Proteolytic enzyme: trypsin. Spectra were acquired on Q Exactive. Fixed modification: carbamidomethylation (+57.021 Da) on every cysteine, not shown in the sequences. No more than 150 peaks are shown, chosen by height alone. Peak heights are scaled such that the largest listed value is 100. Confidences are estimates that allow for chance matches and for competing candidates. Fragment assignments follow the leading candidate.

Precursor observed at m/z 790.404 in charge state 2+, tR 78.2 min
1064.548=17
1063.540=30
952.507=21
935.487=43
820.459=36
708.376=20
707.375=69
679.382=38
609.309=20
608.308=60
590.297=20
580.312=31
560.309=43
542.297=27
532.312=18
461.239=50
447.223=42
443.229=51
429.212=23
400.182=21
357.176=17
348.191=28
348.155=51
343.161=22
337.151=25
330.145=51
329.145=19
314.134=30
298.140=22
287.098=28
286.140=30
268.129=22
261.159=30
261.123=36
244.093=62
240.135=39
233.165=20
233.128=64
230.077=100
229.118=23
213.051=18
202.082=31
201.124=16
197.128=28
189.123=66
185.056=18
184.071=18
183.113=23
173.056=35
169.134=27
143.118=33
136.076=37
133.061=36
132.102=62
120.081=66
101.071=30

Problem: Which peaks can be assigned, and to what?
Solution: 132.102 [y1 +L]; 189.123 [y2 +G]; 197.128 [b2 +VP]; 447.223 [b4 +YS]; 560.309 [b5 +L]; 707.375 [b6 +F]; 820.459 [b7 +I]; 935.487 [b8 +D]; 1063.540 [b9 +Q]; 286.140 [y3-H2O]; 400.182 [y4-H2O]; 429.212 [b4-H2O]; 542.297 [b5-H2O]; 169.134 [a2]; 532.312 [a5]; 679.382 [a6]; 287.098 [internal-NDG]; 329.145 [internal-VND]; 330.145 [internal-PYS-H2O]; 343.161 [internal-DQV]; 348.155 [internal-PYS]; 348.191 [internal-SLF]; 357.176 [internal-IDQ]; 461.239 [internal-PYSL]; 608.308 [internal-PYSLF]; 101.071 [imm Q]; 120.081 [imm F]; 136.076 [imm Y]; 609.309 [internal-PYSLF iso1]; 708.376 [b6 iso1]; 1064.548 [b9 iso1]

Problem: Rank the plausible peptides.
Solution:
1) VPYSLFIDQVNDGL: 0.99

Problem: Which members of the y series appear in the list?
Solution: y1 and y2.

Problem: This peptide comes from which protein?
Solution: ATP-dependent zinc metalloprotease FtsH (ftsH, Q31NM5), residues 44 to 57; the same sequence is also encoded elsewhere (other genes: 1).

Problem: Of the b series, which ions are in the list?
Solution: b2, b4, b5, b6, b7, b8 and b9.

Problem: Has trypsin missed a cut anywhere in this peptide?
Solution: No site was missed.